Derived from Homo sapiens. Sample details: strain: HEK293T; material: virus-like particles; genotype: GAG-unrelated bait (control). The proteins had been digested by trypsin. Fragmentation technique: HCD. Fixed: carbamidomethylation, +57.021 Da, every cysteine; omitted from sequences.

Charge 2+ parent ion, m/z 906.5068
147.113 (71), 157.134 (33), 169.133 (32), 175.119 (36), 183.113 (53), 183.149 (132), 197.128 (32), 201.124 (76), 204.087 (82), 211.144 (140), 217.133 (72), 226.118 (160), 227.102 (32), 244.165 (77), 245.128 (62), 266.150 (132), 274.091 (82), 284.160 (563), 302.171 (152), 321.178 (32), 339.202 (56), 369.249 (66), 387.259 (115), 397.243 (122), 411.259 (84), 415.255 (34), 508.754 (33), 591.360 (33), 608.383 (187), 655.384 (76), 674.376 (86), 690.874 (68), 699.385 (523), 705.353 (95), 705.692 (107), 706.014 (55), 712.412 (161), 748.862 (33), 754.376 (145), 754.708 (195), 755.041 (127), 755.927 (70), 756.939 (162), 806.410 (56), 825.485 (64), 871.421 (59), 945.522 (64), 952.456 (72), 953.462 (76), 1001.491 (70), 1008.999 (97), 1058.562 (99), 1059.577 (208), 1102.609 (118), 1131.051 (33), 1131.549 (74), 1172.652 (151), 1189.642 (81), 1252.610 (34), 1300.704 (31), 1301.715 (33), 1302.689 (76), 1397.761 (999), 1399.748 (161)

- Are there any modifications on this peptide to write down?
  Yes. On the peptide: deamidation on Q13.

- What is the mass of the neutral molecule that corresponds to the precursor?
  Applying (m/z − 1.00728) × 2 yields 1810.999 Da.

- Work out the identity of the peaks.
  147.113 → y1+
674.376 → y6+
945.522 → y9+
1059.577 → y10+
1172.652 → y11+
1300.704 → y12+
1397.761 → y13+
699.385 → y13++
755.927 → y14++
201.124 → b2+
302.171 → b3+
415.255 → b4+
690.874 → y13-NH3++
183.113 → b2-H2O+
284.160 → b3-H2O+
397.243 → b4-H2O+
387.259 → a4+
183.149 → int. LP-CO
211.144 → int. LP
226.118 → int. PQ
339.202 → int. LPQ
1301.715 → y12+ isotope

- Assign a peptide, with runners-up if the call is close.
  ISTLPQLNSALVQ(+0.98)DLAK
ID confidence: 99%

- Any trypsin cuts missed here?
  The peptide contains none.

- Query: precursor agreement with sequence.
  -2.7 ppm, based on a calculated m/z of 906.5093.

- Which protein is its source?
  G2/mitotic-specific cyclin-B1 (CCNB1, P14635), residues 412 to 428.